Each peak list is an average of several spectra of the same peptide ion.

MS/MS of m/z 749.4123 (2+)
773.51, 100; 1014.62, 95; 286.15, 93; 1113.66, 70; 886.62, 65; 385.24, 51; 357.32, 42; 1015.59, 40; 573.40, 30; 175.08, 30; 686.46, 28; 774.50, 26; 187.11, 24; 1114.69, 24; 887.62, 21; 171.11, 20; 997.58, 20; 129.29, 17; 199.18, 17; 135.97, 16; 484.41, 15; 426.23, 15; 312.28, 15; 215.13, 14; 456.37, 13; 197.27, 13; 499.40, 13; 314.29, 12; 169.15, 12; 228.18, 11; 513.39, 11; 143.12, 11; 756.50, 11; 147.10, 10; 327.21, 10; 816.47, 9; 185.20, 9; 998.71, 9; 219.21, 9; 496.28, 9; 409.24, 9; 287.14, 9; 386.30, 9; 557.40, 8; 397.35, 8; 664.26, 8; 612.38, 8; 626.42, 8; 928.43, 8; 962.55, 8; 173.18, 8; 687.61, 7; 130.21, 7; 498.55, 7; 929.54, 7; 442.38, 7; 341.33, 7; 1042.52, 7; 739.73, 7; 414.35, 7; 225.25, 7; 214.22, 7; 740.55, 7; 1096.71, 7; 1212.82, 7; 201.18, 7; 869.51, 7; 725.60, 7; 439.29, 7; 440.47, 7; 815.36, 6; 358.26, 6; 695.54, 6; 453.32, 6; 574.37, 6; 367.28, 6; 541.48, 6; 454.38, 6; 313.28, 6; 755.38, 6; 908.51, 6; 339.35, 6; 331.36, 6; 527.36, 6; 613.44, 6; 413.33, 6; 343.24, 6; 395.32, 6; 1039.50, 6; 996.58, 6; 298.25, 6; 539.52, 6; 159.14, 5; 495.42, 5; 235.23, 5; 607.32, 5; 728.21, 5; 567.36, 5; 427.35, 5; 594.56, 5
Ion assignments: a2 (143.12); b2 (171.11); y1 (175.08); b3 (286.15); y2 (312.28); a4 (357.32); b4-H2O (367.28); b4 (385.24); b4 13C (386.30); y3-NH3 (409.24); y3 (426.23); y3 13C (427.35); a5 (456.37); b5 (484.41); y9++ (557.40); y4 (573.40); y4 13C (574.37); b6 (612.38); y5 (686.46); y5 13C (687.61); b7 (725.60); y6-H2O (755.38); y6 (773.51); y6 13C (774.50); y7-NH3 (869.51); y7 (886.62); y7 13C (887.62); b9-NH3 (908.51); y8-H2O (996.58); y8-NH3 (997.58); y8-NH3 13C (998.71); y8 (1014.62); y8 13C (1015.59); y9-NH3 (1096.71); y9 (1113.66); y9 13C (1114.69); y10 (1212.82)
Likeliest peptide: VADVVQLSIFNHR
Reliability: almost certain
Alternatives: none close
Modified residues: none; Monoisotopic mass: 1496.8100 Da; Order not fixed by the main ion series: V1-A2

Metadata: The sample under study is from Zea mays. The peptide ions were fragmented by HCD. Low-resolution MS/MS; allow 0.5 m/z on fragment masses.